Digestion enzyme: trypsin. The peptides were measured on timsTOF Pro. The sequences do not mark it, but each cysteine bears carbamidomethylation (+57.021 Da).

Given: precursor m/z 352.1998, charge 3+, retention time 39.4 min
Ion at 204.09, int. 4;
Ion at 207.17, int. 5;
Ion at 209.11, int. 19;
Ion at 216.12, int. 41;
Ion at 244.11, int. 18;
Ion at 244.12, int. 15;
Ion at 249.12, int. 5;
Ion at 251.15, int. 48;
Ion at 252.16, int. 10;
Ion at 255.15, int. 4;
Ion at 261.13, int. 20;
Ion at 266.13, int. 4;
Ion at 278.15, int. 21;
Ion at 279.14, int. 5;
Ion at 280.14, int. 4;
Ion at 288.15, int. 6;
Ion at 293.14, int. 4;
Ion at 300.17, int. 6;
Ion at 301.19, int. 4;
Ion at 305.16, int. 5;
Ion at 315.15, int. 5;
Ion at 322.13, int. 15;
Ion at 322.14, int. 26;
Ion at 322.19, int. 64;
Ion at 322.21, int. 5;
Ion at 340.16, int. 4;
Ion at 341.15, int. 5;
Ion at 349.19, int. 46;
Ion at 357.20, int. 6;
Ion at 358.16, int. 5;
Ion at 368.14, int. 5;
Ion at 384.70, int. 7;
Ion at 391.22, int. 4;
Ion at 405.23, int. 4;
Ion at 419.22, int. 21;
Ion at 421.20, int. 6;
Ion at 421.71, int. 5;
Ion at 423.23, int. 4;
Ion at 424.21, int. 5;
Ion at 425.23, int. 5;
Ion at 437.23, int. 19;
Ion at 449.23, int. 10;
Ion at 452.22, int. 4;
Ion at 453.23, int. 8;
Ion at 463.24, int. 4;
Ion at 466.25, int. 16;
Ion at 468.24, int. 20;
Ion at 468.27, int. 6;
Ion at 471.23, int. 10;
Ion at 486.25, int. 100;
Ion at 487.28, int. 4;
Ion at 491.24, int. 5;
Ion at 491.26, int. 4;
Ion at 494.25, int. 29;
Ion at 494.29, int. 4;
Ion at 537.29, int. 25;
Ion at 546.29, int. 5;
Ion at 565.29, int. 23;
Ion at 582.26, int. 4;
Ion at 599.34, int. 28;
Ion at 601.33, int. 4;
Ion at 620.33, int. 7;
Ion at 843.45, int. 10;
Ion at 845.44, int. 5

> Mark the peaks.
261.13: y2-NH3
278.15: y2
300.17: y5 2+
322.19: int. LHA
349.19: y3
384.70: y6-NH3 2+
421.71: y7 2+
437.23: int. WLH
453.23: int. LHAM
468.24: y4-H2O
486.25: y4
494.25: int. GWLH
599.34: y5

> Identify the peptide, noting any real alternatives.
LVGWLHAMK
Confidence in the match: 0.98

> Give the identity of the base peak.
The annotation at m/z 486.25 is y4, which stands for the last 4 residues (HAMK), charge 1+.

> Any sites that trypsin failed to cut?
It has none.